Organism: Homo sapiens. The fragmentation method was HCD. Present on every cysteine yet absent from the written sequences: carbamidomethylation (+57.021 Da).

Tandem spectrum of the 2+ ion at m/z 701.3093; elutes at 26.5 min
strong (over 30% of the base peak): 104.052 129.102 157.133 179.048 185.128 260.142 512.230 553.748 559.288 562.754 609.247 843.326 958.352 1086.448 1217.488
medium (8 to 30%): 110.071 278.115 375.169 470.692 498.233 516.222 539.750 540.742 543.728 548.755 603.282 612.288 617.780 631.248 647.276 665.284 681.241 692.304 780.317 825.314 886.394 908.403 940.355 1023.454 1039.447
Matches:
- AIMKDPDDHTVC, confident, 99%
PTMs: only the fixed ones
Chemical formula: C57H92N16O21S2
Error: -1.7 ppm
Cleavages seen: 9 of 11
Source protein: NADH-cytochrome b5 reductase 3 (CYB5R3, P00387)
Protein's organism: Homo sapiens
Observed mass: 1400.604 Da
Stretches of unproven order: A1-I2, P6-D7
Interpreted peaks: 843.326 -> y7 | 157.133 -> a2 | 185.128 -> b2 | 958.352 -> y8 | 562.754 -> b10²⁺ | 553.748 -> b10-H2O²⁺ | 179.048 -> y1 | 260.142 -> int(MK) | 559.288 -> b5 | 1217.488 -> y10 | 1086.448 -> y9 | 609.247 -> y10²⁺ | 512.230 -> b9²⁺ | 104.052 -> imm M | 375.169 -> int(MKD) | 692.304 -> precursor-H2O²⁺ | 886.394 -> b8 | 110.071 -> imm H | 278.115 -> y2 | 603.282 -> b11-H2O²⁺ | 825.314 -> y7-H2O | 516.222 -> y4 | 543.728 -> y9²⁺ | 1023.454 -> b9 | 665.284 -> int(PDDHTV) | 612.288 -> b11²⁺ | 631.248 -> y5